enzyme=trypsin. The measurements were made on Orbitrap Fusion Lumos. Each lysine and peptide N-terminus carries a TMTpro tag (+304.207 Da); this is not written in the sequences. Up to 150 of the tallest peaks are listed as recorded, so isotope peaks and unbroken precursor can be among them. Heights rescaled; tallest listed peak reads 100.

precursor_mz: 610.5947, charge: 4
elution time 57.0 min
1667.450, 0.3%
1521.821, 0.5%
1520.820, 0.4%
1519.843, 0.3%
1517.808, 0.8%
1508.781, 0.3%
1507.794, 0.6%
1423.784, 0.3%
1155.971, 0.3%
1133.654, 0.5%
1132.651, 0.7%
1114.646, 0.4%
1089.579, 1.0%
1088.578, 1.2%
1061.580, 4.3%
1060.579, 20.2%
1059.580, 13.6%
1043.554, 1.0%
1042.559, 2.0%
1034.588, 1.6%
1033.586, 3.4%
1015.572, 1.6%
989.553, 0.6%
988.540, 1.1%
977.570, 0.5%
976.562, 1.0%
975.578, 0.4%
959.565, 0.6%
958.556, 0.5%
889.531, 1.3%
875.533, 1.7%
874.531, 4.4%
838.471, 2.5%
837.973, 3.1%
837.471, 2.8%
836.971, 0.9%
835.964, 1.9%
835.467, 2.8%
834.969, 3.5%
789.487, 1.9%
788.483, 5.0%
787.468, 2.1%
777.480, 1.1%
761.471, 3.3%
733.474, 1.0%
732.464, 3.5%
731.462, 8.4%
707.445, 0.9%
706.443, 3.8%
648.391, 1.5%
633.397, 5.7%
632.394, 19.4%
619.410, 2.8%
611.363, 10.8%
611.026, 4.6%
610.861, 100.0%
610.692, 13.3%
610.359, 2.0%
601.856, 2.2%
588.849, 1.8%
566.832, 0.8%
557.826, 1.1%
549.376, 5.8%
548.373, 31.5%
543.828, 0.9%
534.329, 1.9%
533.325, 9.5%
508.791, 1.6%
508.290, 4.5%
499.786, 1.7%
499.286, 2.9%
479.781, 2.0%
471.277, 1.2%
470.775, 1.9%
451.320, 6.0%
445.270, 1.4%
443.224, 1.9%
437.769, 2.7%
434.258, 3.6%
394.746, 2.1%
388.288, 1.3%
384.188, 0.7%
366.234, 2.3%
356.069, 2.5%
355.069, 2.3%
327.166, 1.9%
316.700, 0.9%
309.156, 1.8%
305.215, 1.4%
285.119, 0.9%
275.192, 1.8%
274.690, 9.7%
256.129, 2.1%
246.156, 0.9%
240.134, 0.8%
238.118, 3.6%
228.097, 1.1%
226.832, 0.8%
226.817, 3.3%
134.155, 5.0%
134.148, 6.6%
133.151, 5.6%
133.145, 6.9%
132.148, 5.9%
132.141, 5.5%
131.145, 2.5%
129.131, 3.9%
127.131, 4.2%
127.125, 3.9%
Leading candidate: EVVVGTSGVASSSTPASAPK, very likely; else EVVVGTSGVSSSATPASAPK, long shot
Elemental formula: C93[13C]14H181N23[15N]4O36 | Monoisotopic mass: 2438.3514 Da | Error: -0.7 ppm | Matched intensity: 45% | Backbone bonds with an ion: 16 of 19 | Order not fixed by the main ion series: A10-S13
Fragment ions (best match):
y2 548.373
b3 632.394
y2++ 274.690
b2 533.325
b4 731.462
tag reporter 133.145
tag reporter 134.148
y1 451.320
tag reporter 132.148
y2 M+1 549.376
b3 M+1 633.397
tag reporter 133.151
tag reporter 132.141
b5 788.483
tag reporter 134.155
y6 874.531
tag reporter 127.131
tag reporter 129.131
tag reporter 127.125
y4 706.443
internal PAS-H2O 238.118
b1 434.258
b4 M+1 732.464
b8 1033.586
y3 619.410
y6++ 437.769
tag reporter 131.145
internal PAS 256.129
y7-NH3++ 479.781
b5 M+1 789.487
b2 M+1 534.329
internal PASA 327.166
y2++ M+1 275.192
y6 M+1 875.533
b8-H2O 1015.572
b8 M+1 1034.588
tag ion 305.215
b6 889.531
y5 777.480
b7 976.562
y4 M+1 707.445
b9 1132.651
b9 M+1 1133.654
b7 M+1 977.570
b7-H2O 958.556
b9-H2O 1114.646
y7 975.578